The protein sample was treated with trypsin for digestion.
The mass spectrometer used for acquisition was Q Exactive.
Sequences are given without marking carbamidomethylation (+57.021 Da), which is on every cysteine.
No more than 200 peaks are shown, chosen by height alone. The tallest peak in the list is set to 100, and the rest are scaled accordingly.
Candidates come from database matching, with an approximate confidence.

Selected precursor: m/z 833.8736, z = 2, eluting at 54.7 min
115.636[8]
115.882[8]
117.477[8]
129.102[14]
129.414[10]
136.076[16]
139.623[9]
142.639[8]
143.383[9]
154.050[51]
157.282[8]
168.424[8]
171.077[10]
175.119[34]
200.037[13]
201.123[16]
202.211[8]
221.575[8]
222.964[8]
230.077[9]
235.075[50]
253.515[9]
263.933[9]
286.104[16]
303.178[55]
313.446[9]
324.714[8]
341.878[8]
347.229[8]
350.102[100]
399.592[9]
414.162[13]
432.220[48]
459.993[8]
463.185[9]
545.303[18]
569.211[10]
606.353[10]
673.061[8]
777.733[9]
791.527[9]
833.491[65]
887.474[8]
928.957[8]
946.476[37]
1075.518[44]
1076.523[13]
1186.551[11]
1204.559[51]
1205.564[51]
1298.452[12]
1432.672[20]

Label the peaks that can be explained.
175.119 is y1, 303.178 is y2, 432.220 is y3, 545.303 is y4, 946.476 is y7, 1075.518 is y8, 1204.559 is y9, 1432.672 is y11, 235.075 is b2, 350.102 is b3, 463.185 is b4, 1186.551 is y9-H2O, 171.077 is b2-CH4SO, 286.104 is b3-CH4SO, 1076.523 is y8 isotope, 1205.564 is y9 isotope

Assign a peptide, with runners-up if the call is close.
SM(+15.99)DLEECQIIEQR
Confidence: 99%

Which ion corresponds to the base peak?
m/z 350.102 is assigned as b3, that is, the first 3 residues (SMD), charge 1+.

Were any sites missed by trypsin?
Missed cleavages: none.

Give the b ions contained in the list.
b2, b3 and b4.